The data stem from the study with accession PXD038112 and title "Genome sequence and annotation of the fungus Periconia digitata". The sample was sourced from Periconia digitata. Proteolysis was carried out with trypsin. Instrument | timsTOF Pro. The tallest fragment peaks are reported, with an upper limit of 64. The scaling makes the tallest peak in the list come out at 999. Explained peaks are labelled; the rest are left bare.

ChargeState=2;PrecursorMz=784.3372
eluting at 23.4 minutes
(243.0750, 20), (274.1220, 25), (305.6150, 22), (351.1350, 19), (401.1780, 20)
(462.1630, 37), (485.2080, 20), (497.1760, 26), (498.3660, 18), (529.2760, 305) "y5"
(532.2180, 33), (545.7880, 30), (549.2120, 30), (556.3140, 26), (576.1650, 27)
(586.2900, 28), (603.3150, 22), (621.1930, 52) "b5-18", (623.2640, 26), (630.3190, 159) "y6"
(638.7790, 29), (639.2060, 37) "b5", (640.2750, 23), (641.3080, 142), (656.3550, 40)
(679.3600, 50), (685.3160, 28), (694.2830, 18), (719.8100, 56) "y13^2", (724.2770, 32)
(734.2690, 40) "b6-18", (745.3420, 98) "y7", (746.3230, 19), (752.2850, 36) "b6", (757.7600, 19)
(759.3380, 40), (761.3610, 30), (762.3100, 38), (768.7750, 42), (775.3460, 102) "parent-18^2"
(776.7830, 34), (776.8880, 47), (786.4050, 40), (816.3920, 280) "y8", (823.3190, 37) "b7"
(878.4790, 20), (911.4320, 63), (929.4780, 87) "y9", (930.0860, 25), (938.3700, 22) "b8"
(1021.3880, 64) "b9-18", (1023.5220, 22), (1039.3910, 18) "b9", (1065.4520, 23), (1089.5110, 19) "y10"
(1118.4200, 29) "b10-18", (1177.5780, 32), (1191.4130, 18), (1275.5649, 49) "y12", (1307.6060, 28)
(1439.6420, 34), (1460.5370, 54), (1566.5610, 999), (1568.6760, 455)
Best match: EYGEC[+57.0215]LADTPPGMK - 0.99
Formula: C66H102N16O24S2; Calculated monoisotopic mass: 1566.6694 Da; Error: -6.1 ppm; Matched intensity: 34%; Protein's organism: Periconia digitata; Order taken from the database: G3-E4, P10-K14